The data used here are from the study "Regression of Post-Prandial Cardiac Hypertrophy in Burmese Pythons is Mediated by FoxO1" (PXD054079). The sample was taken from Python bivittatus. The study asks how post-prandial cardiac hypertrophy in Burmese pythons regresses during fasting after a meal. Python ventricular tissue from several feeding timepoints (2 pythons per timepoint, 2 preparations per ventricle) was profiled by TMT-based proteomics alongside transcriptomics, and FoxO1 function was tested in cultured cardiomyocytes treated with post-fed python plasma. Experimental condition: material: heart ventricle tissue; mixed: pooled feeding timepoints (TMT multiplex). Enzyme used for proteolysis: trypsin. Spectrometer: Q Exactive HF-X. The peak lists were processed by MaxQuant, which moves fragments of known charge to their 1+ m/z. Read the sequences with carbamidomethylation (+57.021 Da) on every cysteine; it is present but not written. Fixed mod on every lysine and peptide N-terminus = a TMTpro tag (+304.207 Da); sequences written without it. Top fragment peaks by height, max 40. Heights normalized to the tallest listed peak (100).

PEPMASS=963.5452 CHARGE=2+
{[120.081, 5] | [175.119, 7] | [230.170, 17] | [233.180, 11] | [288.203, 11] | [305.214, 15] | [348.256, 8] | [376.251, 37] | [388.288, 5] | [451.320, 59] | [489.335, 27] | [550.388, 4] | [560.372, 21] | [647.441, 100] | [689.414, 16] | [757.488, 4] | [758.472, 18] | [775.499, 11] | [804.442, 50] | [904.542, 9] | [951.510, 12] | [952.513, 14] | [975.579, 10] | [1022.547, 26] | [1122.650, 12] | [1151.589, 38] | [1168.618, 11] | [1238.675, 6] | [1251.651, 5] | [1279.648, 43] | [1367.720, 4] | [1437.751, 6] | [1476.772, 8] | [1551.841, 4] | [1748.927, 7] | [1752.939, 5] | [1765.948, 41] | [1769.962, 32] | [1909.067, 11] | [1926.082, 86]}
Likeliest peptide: ALAEDFAEQPVK 99%
Molecular formula: C75[13C]14H142N16[15N]4O26; Mass error: +0.2 ppm; Share of listed intensity explained: 78%; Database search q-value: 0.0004; Taxon: Python bivittatus; Observed mass: 1925.076 Da
Peak assignments: 120.08 [imm. F] | 305.21 [tag ion] | 348.26 [a1] | 376.25 [b1] | 451.32 [y1] | 489.34 [b2] | 550.39 [y2] | 560.37 [b3] | 647.44 [y3] | 689.41 [b4] | 757.49 [y4-18] | 758.47 [y4-17] | 775.50 [y4] | 804.44 [b5] | 904.54 [y5] | 951.51 [b6] | 952.51 [b6 iso1] | 975.58 [y6] | 1022.55 [b7] | 1122.65 [y7] | 1151.59 [b8] | 1251.65 [a9] | 1279.65 [b9] | 1437.75 [y10] | 1926.08 [p]